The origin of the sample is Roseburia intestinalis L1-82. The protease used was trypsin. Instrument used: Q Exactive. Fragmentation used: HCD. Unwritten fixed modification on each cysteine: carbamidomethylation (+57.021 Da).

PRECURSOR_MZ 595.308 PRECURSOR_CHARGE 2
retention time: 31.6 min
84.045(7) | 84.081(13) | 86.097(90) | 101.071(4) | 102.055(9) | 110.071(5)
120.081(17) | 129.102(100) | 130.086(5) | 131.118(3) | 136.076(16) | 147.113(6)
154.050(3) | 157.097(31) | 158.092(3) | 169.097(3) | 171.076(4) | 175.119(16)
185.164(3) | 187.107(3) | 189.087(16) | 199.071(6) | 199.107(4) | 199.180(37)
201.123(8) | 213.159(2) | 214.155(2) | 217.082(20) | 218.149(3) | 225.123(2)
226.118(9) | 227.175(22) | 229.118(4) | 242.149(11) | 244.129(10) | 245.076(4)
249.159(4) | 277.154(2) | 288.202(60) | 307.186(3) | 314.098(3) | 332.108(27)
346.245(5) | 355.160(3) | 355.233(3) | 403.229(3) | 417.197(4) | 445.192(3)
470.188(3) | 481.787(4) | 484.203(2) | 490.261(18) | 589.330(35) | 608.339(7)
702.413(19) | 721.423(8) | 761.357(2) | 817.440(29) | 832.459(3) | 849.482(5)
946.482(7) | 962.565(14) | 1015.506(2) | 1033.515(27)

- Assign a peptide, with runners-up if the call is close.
  GVSEDIVSDLR (confidence 99%)

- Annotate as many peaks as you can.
  175.12 [y1] | 288.20 [y2] | 403.23 [y3] | 490.26 [y4] | 589.33 [y5] | 702.41 [y6] | 817.44 [y7] | 946.48 [y8] | 1033.52 [y9] | 157.10 [b2] | 244.13 [b3] | 158.09 [y1-NH3] | 226.12 [b3-H2O] | 355.16 [b4-H2O] | 470.19 [b5-H2O] | 129.10 [a2] | 169.10 [int(VS-H2O)] | 185.16 [int(IV-CO)] | 187.11 [int(VS)] | 189.09 [int(SE-CO)] | 199.07 [int(SE-H2O)] | 201.12 [int(DI-CO)] | 213.16 [int(IV)] | 217.08 [int(SE)] | 229.12 [int(DI)] | 245.08 [int(ED)] | 314.10 [int(SED-H2O)] | 332.11 [int(SED)] | 445.19 [int(SEDI)] | 84.05 [Imm-E-H2O] | 86.10 [Imm-L/I] | 102.06 [Imm-E]